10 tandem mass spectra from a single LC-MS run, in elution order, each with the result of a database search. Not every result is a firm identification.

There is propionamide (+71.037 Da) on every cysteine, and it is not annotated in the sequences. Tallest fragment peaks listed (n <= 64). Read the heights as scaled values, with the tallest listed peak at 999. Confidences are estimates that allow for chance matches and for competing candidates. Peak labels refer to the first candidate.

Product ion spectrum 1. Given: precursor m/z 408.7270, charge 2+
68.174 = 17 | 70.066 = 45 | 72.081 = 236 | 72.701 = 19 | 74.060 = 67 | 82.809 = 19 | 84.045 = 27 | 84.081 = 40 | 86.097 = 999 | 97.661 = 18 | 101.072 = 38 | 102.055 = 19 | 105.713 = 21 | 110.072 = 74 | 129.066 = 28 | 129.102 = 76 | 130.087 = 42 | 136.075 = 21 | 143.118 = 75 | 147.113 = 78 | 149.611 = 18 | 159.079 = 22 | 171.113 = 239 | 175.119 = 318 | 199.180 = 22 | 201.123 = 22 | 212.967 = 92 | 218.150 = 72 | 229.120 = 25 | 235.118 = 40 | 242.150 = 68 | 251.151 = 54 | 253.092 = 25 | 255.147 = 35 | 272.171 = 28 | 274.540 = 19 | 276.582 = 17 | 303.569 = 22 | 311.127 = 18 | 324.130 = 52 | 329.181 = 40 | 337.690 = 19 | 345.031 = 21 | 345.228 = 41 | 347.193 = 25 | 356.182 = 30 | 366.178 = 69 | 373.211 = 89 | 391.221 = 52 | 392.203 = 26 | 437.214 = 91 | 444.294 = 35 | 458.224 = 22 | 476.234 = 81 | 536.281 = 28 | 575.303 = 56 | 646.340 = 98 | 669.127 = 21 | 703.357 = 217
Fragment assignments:
147.113	y1 +K
218.150	y2 +A
347.193	y3 +E
476.234	y4 +E
575.303	y5 +V
646.340	y6 +A
703.357	y7 +G
171.113	b2 +LG
242.150	b3 +A
129.102	y1-H2O
130.087	y1-NH3
201.123	y2-NH3
329.181	y3-H2O
458.224	y4-H2O
143.118	a2
101.072	internal-GA-CO
129.066	internal-GA
229.120	internal-VE
72.081	V immonium
84.045	E-H2O immonium
84.081	K-NH3 immonium
86.097	L/I immonium
102.055	E immonium
Match: LGAVEEAK, probability 0.99

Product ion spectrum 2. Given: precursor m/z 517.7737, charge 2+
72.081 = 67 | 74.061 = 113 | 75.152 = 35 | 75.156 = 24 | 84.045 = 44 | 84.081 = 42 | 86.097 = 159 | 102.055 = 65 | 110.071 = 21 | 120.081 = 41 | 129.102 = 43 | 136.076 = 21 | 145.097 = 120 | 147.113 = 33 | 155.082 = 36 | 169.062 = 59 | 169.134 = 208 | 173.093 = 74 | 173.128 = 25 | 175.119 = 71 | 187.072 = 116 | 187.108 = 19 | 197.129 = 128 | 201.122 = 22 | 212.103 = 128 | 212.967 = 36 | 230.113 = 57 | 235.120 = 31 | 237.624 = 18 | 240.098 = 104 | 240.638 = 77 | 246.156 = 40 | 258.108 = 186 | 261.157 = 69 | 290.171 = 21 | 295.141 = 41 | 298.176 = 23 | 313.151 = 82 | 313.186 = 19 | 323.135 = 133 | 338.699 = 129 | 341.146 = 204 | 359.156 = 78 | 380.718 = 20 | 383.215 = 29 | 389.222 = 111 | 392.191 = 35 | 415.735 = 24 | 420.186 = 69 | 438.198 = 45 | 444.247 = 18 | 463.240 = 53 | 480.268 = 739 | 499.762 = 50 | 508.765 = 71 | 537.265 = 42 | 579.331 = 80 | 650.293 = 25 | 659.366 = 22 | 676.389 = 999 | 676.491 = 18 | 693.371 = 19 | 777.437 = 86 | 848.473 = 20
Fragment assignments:
175.119	y1 +R
246.156	y2 +A
383.215	y3 +H
480.268	y4 +P
579.331	y5 +V
290.171	y5^2
676.389	y6 +P
338.699	y6^2
777.437	y7 +T
389.222	y7^2
848.473	y8 +A
187.072	b2 +EG
258.108	b3 +A
359.156	b4 +T
463.240	y4-NH3
659.366	y6-NH3
415.735	y8-H2O^2
444.247	y9-H2O^2
169.062	b2-H2O
240.098	b3-H2O
341.146	b4-H2O
438.198	b5-H2O
537.265	b6-H2O
102.055	a1
230.113	a3
508.765	parent-H2O^2
145.097	internal-AT-CO
155.082	internal-AT-H2O
169.134	internal-PV-CO
173.093	internal-AT
197.129	internal-PV
235.120	internal-PH
298.176	internal-TPV
72.081	V immonium
74.061	T immonium
84.045	E-H2O immonium
110.071	H immonium
Match: EGATPVPHAR, probability 0.99

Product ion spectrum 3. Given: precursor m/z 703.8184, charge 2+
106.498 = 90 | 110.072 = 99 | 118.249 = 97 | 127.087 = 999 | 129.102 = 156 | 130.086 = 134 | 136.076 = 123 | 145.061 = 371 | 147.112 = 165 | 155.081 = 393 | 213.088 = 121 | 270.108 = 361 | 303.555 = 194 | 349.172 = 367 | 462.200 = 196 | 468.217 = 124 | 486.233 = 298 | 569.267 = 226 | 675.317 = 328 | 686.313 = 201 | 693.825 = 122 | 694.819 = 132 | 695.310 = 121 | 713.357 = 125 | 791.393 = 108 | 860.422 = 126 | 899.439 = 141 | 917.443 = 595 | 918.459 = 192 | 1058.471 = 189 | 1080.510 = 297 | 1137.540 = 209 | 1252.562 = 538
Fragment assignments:
147.112	y1 +K
349.172	y3 +SD
486.233	y4 +H
713.357	y6 +NL
860.422	y7 +F
917.443	y8 +G
1080.510	y9 +Y
1137.540	y10 +G
569.267	y10^2
1252.562	y11 +N[Deamidated]
675.317	y12^2 +P
155.081	b2 +GP
270.108	b3 +N[Deamidated]
1058.471	b10
129.102	y1-H2O
130.086	y1-NH3
468.217	y4-H2O
899.439	y8-H2O
127.087	a2
694.819	parent-H2O^2
695.310	parent-NH3^2
213.088	internal-PN[Deamidated]
110.072	H immonium
136.076	Y immonium
Match: GPN[Deamidated]GYGFNLHSDK, probability 0.99

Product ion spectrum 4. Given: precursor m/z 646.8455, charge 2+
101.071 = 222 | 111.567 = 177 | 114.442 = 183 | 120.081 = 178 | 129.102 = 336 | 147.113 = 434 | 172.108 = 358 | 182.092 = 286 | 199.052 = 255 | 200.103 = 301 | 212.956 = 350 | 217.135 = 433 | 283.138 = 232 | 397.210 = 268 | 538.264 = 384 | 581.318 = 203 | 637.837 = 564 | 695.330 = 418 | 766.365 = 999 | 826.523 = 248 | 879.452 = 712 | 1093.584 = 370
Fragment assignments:
147.113	y1 +K
695.330	y6
766.365	y7 +A
879.452	y8 +L
1093.584	y10 +TL
200.103	b2 +QA
129.102	y1-H2O
182.092	b2-H2O
283.138	b3-H2O
397.210	b4-NH3
101.071	a1
172.108	a2
637.837	parent-H2O^2
120.081	F immonium
Match: QATLLASNEAFK, probability 0.90

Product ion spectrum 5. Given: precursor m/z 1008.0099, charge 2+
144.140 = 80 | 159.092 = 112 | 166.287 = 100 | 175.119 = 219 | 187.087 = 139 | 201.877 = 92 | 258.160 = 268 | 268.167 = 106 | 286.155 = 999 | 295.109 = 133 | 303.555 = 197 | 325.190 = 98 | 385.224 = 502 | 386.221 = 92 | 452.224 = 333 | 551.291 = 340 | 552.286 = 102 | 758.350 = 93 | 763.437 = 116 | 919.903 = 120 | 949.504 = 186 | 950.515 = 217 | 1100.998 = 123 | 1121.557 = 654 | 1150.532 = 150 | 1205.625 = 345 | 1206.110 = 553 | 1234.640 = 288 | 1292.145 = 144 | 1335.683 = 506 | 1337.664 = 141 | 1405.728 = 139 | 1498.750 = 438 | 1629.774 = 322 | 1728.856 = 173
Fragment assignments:
175.119	y1 +R
452.224	y3 +NY
551.291	y4 +V
763.437	y6 +LV
949.504	y8 +GE
1121.557	y10 +DG
1234.640	y11 +L
1335.683	y12 +T
1498.750	y13 +Y
1629.774	y14 +M
1728.856	y15 +V
286.155	b2 +VW
385.224	b3 +V
258.160	a2
295.109	internal-MY
159.092	W immonium
950.515	y8 M+1
Match: VWVMYTLDGGELVVNYR via the M+1 peak, probability 0.99

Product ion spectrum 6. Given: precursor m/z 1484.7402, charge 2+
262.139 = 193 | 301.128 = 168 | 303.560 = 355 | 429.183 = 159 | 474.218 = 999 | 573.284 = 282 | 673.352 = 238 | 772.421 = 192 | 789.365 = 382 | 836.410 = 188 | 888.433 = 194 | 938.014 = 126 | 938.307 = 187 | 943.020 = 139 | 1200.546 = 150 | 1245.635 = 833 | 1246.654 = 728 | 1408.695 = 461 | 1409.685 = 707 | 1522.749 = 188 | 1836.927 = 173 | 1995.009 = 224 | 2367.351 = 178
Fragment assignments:
262.139	y2 +DK
474.218	y4 +PD
573.284	y5 +V
789.365	y7 +TD
888.433	y8 +V
1245.635	y11 +PIF
1408.695	y12 +Y
1836.927	y16
1995.009	y18 +SA
301.128	b2 +NW
429.183	b3 +Q
1200.546	b12-H2O
673.352	internal-PIFVTD
Match: NWQTAATSLSASN[Deamidated]LIYPIFVTDVPDDK via the M+1 peak, probability 0.85; or NWQTAATSLSASNLIYPIFVTDVPDDK via the M+2 peak, probability 0.05

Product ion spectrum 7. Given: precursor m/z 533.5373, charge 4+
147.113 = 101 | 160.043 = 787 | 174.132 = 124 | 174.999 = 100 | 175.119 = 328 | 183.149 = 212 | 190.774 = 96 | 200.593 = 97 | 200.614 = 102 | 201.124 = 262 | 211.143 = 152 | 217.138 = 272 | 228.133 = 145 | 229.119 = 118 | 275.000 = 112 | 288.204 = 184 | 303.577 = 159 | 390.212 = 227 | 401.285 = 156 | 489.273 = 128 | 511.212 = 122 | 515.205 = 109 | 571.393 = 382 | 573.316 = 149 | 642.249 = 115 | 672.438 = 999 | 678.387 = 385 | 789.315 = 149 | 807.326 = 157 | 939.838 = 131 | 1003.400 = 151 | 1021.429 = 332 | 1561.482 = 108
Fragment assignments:
175.119	y1 +R
288.204	y2 +L
401.285	y3 +I
571.393	y5 +GI
672.438	y6 +T
807.326	b6
1021.429	b8 +VD
511.212	b8^2
642.249	b5-H2O
789.315	b6-H2O
1003.400	b8-H2O
183.149	internal-PL-CO
201.124	internal-DI-CO
211.143	internal-PL
228.133	internal-IN
229.119	internal-DI
Match: EYHETFVDINPLTGIILR via the M+1 peak, probability 0.90

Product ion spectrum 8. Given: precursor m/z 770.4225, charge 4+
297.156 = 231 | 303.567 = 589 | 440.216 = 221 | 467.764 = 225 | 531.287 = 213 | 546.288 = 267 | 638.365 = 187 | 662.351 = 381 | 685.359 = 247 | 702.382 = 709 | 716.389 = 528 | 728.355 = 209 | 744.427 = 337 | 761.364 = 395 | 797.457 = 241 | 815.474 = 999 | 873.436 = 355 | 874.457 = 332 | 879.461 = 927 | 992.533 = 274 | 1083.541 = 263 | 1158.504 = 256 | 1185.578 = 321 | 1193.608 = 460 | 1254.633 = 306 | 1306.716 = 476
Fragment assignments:
716.389	y6
879.461	y7 +Y
992.533	y8 +L
1193.608	y10 +NS
1306.716	y11 +L
546.288	b5
702.382	b7 +GV
815.474	b8 +L
531.287	y9-H2O^2
797.457	b8-H2O
Match: LAM[Oxidation]LTGVLLAN[Deamidated]GTLNASILNSLYNENLVK via the M+2 peak, probability 0.70; or LAM[Oxidation]LTGVLLANGTLN[Deamidated]ASILNSLYNENLVK via the M+2 peak, probability 0.15

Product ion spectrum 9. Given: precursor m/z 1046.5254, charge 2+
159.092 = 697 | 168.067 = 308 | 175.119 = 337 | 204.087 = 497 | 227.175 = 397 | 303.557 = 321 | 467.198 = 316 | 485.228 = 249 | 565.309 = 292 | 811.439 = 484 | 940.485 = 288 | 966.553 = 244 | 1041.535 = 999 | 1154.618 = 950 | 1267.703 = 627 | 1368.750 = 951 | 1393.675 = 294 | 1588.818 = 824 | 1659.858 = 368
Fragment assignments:
175.119	y1 +R
565.309	y5
811.439	y7 +FV
940.485	y8 +E
1041.535	y9 +T
1154.618	y10 +I
1267.703	y11 +L
1368.750	y12 +T
1588.818	y14 +GY
1659.858	y15 +A
227.175	internal-LI
159.092	W immonium
Match: GSWTAGYTLITEFVGLGYR via the M+1 peak, probability 0.90

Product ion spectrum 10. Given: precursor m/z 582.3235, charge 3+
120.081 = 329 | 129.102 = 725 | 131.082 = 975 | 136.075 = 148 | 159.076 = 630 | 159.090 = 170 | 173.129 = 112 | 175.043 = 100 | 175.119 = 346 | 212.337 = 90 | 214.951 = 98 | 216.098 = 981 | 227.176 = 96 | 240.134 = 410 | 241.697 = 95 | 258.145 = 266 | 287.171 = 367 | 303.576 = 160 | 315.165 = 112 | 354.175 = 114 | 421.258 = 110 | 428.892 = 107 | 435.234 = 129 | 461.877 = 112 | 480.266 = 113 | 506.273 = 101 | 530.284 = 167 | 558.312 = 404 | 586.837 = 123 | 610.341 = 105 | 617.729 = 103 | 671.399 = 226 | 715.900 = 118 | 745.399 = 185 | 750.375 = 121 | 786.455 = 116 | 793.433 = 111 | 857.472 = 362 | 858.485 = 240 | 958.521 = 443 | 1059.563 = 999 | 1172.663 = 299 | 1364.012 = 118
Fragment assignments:
175.119	y1 +R
421.258	y3 +VF
558.312	y4 +H
671.399	y5 +L
857.472	y6 +W
958.521	y7 +T
1059.563	y8 +T
530.284	y8^2
1172.663	y9 +I
586.837	y9^2
793.433	y14^2
159.076	b2 +SA
216.098	b3 +G
315.165	b4 +V
354.175	b5-H2O
131.082	a2
287.171	a4
227.176	internal-LI
240.134	internal-GSL-H2O
258.145	internal-GSL
120.081	F immonium
159.090	W immonium
Match: SAGVGSLITTWLHVFR via the M+1 peak, probability 0.99

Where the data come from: The specimen is from Bos taurus. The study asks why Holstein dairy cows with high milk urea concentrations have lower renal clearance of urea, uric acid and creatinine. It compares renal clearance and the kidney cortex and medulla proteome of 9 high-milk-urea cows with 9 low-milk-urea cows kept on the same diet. Conditions of this sample: strain: German Holstein; material: kidney cortex and medulla; medium: total mixed ration, 15% crude protein. For digestion, trypsin was used. Spectra were acquired on Q Exactive HF.